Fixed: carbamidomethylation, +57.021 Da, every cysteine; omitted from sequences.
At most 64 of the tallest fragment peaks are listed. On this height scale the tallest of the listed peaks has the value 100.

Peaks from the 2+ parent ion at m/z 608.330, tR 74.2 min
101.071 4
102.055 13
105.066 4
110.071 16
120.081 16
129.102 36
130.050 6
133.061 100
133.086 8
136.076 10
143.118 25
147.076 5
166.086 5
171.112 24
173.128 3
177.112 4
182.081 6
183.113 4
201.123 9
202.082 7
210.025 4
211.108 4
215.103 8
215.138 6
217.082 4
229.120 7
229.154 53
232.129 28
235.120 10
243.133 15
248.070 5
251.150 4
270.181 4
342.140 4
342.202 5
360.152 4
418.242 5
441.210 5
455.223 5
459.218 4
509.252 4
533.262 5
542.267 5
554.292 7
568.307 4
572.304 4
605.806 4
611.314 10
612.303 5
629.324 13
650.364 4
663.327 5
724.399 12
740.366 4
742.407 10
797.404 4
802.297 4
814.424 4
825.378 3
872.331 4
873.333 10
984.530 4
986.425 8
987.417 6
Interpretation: AVVGSNTIIEVN
Assignment confidence: very strong, 99%
Modified residues: none | Elemental formula: C52H90N14O19 | Intensity explained: 42% | Source protein: Septin-7 (SEPTIN7, Q16181) | Species: Homo sapiens | Neutral mass: 1214.645 Da | Cleavage: one end was not made by the enzyme
Identified fragments:
- y1, 133.061
- y2, 232.129
- b2, 171.112
- b3, 270.181
- b7, 629.324
- b8, 742.407
- b10, 984.530
- y2-NH3, 215.103
- b7-H2O, 611.314
- b7-NH3, 612.303
- b8-H2O, 724.399
- a2, 143.118
- int IEV, 342.202
- int GSNT, 360.152
- Imm-E, 102.055

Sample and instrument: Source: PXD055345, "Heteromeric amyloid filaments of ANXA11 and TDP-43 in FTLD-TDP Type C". The biological material was derived from Homo sapiens. enzyme=chymotrypsin. Instrument: Q Exactive Plus; fragmentation: HCD.